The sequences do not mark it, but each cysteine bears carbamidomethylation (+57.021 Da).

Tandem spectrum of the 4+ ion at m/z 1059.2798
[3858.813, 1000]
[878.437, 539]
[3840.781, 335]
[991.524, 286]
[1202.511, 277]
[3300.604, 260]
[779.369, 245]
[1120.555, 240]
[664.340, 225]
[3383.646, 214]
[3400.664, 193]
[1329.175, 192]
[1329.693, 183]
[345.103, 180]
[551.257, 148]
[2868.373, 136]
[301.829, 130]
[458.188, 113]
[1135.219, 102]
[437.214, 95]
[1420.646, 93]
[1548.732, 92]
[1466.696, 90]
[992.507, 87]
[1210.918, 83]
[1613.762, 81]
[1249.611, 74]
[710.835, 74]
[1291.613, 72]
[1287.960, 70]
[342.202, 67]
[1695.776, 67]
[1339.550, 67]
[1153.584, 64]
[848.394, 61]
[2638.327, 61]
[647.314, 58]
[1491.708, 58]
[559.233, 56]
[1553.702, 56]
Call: LGEHNIDVLEGNEQFINAAKIITHPNFNGNTLDNDIML (0.90)
Elemental formula: C185H289N51O61S; Calculated monoisotopic mass: 4233.0801 Da; Mass error: +2.4 ppm; Backbone bonds with an ion: 15 of 37; Protein: Trypsin (P00761); Protein's organism: Sus scrofa; Precursor neutral mass: 4233.090 Da
Fragment assignments: 437.21 is b4 | 551.26 is b5 | 664.34 is b6 | 779.37 is b7 | 878.44 is b8 | 991.52 is b9 | 1120.56 is b10 | 1291.61 is b12 | 1420.65 is b13 | 710.84 is b13++ | 1548.73 is b14 | 1695.78 is b15 | 848.39 is b15++ | 1153.58 is b21++ | 1329.18 is b24++ | 3300.60 is b30 | 3858.81 is b35 | 1202.51 is y11-NH3 | 1613.76 is y29-NH3++ | 647.31 is b6-NH3 | 3383.65 is b31-H2O | 3840.78 is b35-H2O | 342.20 is int. VLE | 345.10 is int. DND | 458.19 is int. LDND

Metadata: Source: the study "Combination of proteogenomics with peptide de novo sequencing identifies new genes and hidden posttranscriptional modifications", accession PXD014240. The sample analysed here came from Sordaria macrospora. The sample: strain: R19027 (wild type); genotype: wild type; genome: PRJNA391581; material: mycelium; time: 7 days; medium: BMM liquid medium; method: trypsin digestion, pH 8. The digestion used trypsin.